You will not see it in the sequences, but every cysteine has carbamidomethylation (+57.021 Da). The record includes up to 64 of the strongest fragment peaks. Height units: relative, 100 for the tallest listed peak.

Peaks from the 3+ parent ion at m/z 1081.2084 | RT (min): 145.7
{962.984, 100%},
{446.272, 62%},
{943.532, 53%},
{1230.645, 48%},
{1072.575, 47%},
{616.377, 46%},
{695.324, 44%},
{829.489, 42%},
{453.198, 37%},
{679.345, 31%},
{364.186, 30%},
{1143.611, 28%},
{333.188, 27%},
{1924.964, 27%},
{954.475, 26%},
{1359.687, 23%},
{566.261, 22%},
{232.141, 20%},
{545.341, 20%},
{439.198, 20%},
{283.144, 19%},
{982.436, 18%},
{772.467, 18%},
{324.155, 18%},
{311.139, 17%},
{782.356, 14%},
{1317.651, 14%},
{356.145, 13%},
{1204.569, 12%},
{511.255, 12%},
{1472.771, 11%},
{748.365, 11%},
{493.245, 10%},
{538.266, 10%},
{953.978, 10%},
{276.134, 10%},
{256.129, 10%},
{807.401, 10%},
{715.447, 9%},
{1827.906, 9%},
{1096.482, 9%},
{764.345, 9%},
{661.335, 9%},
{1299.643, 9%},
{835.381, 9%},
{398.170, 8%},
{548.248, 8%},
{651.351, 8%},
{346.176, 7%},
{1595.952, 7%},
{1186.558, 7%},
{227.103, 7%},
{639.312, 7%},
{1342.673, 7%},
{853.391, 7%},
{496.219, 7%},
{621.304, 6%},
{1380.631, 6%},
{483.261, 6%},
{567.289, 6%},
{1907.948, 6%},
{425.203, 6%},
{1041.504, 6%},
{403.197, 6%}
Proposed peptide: SIYFQPASFYIPPEELESAENGGVAVLTGR, probability 98%
Mods: none
Elemental formula: C148H221N35O47
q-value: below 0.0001
Protein's organism: Dicentrarchus labrax
Peak annotations: 227.103: internal-PE, 232.141: y2+, 256.129: internal-PAS, 276.134: internal-FQ, 283.144: internal-YF-CO, 311.139: internal-YF, 324.155: internal-PPE, 333.188: y3+, 346.176: b3-H2O+, 356.145: internal-PEE, 364.186: b3+, 398.170: internal-SFY, 403.197: internal-PASF, 439.198: internal-YFQ, 446.272: y4+, 453.198: internal-PPEE, 483.261: a4+, 493.245: b4-H2O+, 511.255: b4+, 545.341: y5+, 566.261: internal-PASFY, 616.377: y6+, 621.304: b5-H2O+, 639.312: b5+, 679.345: internal-PASFYI, 695.324: internal-PPEELE, 715.447: y7+, 772.467: y8+, 807.401: b7+, 829.489: y9+, 943.532: y10+, 953.978: y19-H2O++, 954.475: y19-NH3++, 962.984: y19++, 1041.504: b9+, 1072.575: y11+, 1143.611: y12+, 1186.558: b10-H2O+, 1204.569: b10+, 1230.645: y13+, 1299.643: b11-H2O+, 1317.651: b11+, 1359.687: y14+, 1472.771: y15+, 1827.906: y18+, 1907.948: y19-NH3+, 1924.964: y19+

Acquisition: Species of origin: Dicentrarchus labrax. Sample details: material: liver; time: 85 days of feeding. Digestion was done with trypsin. Mass spectrometer: Q Exactive.